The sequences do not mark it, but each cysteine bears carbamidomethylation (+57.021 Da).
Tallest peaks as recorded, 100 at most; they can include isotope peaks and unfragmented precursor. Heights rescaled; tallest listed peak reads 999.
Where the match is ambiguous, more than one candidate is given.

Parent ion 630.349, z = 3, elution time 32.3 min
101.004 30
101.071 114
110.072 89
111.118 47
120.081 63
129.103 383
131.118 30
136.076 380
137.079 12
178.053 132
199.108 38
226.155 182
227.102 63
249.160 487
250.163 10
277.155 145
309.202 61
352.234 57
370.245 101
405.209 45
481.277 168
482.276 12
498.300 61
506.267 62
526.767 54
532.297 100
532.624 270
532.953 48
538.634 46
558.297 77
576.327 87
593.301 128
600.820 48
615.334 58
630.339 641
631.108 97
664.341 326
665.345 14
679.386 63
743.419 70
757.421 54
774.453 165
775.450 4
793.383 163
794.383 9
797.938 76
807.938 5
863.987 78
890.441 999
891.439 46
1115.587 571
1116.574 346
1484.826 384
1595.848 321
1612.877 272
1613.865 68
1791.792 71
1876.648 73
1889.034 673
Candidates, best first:
1) YLQGAKIPKPEASFSPR - 0.99
Monoisotopic mass: 1888.0207 Da
Intensity explained: 64%
Cleavages seen: 8 of 16
Organism: Homo sapiens
Observed mass: 1888.025 Da
Order not shown by the fragments: Y1-L2, G4-I7, P8-K9, F14-R17
Fragment matches:
ion	m/z
y4	506.267
y5	593.301
y6	664.341
y7	793.383
y8	890.441
y10	1115.587
y10²⁺	558.297
y14	1484.826
y15	1612.877
b2	277.155
b3	405.209
b7	774.453
y15-NH3	1595.848
y15-H2O²⁺	797.938
b7-NH3	757.421
a2	249.160
precursor	1889.034
int. PE-CO	199.108
int. PK	226.155
int. PE	227.102
int. GAKI	370.245
Imm-Q	101.071
Imm-F	120.081
Imm-Y	136.076
Imm-Y isotope	137.079
a2 isotope	250.163
y6 isotope	665.345
b7 isotope	775.450
y7 isotope	794.383
y8 isotope	891.439

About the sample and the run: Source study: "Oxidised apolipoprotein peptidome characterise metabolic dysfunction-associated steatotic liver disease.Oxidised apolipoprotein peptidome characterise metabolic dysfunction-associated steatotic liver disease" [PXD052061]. The origin of the sample is Homo sapiens. Experimental condition: material: serum. The workflow contained no protease digestion step. Instrument for these spectra: Q Exactive.